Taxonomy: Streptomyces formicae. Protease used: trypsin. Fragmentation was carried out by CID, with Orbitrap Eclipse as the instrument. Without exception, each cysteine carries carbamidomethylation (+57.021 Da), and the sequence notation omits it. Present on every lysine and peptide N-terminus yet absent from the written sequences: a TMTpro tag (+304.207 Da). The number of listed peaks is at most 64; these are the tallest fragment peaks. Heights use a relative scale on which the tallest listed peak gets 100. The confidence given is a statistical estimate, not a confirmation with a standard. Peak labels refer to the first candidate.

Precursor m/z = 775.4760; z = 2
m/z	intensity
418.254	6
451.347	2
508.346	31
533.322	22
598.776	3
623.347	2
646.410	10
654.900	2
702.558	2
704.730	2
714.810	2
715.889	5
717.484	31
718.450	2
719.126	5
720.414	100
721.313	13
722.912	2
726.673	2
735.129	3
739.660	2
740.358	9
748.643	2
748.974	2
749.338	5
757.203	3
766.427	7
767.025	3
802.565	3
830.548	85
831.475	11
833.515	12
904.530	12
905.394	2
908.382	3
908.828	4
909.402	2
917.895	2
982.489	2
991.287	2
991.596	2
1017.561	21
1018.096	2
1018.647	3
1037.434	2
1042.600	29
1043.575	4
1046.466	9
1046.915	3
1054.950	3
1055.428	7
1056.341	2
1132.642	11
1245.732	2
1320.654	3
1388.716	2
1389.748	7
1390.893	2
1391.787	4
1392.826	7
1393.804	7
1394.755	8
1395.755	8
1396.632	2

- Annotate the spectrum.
  508.346: y2, 623.347: y3, 720.414: y4, 833.515: y5, 904.530: y6, 1132.642: y8, 533.322: b2, 646.410: b3, 830.548: b5, 1042.600: b7

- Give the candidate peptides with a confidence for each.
  LDLAIPDGK, high